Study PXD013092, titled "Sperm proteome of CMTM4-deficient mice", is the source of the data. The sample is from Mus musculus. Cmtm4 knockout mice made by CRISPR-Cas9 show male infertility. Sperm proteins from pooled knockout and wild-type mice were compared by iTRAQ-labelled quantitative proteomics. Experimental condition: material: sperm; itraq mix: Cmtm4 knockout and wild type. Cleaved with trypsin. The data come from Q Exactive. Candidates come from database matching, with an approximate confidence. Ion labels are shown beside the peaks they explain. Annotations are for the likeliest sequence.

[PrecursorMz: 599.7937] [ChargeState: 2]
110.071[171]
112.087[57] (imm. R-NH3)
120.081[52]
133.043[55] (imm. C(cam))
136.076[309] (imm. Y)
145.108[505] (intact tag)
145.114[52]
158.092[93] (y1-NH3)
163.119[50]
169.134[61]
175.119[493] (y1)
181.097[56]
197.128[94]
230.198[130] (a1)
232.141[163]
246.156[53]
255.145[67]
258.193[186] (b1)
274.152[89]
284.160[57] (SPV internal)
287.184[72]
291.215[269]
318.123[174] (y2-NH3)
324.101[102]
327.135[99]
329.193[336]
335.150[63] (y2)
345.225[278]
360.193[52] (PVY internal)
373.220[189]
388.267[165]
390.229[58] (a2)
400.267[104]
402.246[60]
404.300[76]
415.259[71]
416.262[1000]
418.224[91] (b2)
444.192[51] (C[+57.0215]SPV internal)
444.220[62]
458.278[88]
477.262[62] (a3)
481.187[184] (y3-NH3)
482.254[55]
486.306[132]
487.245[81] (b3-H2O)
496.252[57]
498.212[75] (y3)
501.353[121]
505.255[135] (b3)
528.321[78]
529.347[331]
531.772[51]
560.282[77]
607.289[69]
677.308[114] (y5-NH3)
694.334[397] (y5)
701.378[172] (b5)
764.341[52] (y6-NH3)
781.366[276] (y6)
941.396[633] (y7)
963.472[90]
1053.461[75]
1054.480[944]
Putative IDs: {"[+144.1021]-LC[+57.0215]SPVYC[+57.0215]R": "99%"}
Modifications: an iTRAQ 4-plex tag on the N-terminus, carbamidomethylation on C2 and carbamidomethylation on C7; Mass error: -2.3 ppm; Bonds covered: 6 of 7; Protein match: Cilia and flagella associated protein 92 (Cfap92, A0A571BDQ7); Position in protein: 441-448; Organism: Mus musculus; Neutral mass: 1197.573 Da